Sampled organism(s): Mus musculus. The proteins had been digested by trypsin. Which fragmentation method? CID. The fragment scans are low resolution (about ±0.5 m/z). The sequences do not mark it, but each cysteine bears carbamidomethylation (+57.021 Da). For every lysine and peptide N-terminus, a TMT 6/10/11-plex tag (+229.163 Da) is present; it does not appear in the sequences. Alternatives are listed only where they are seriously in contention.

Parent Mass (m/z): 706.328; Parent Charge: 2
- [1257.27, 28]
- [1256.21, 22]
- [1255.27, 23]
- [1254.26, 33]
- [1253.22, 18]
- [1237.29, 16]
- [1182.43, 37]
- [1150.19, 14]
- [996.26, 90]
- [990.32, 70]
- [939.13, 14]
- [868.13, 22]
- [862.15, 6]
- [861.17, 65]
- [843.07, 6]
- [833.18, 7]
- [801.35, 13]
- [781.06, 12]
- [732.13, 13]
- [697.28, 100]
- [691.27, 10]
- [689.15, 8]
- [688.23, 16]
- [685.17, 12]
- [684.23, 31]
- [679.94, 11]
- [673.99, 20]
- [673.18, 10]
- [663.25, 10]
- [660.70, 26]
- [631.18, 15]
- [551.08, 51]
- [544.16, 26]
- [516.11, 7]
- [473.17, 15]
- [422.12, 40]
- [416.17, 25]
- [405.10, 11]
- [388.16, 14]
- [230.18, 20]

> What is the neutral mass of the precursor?
(m/z − 1.00728) × 2 = 1410.641 Da.

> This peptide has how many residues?
A total of 10 residues.

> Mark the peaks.
- a1, 388.16
- y3-NH3, 405.10
- b1, 416.17
- y3, 422.12
- b2, 473.17
- a3, 516.11
- b3, 544.16
- y4, 551.08
- b4, 631.18
- precursor-H2O 2+, 697.28
- b5, 732.13
- y6, 781.06
- a6, 833.18
- b6, 861.17
- b6 isotope, 862.15
- y7, 868.13
- y8, 939.13
- b7, 990.32
- y9, 996.26
- b9, 1237.29

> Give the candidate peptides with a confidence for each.
WGASTEECSR
Estimated confidence: almost certain, 99%

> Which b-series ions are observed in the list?
b1, b2, b3, b4, b5, b6, b7 and b9.

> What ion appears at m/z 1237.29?
The annotation at m/z 1237.29 is b9, which stands for the first 9 residues (WGASTEECS), charge 1+.

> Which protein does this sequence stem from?
Kinase suppressor of Ras 1 (Ksr1, Q61097), residues 148 to 157.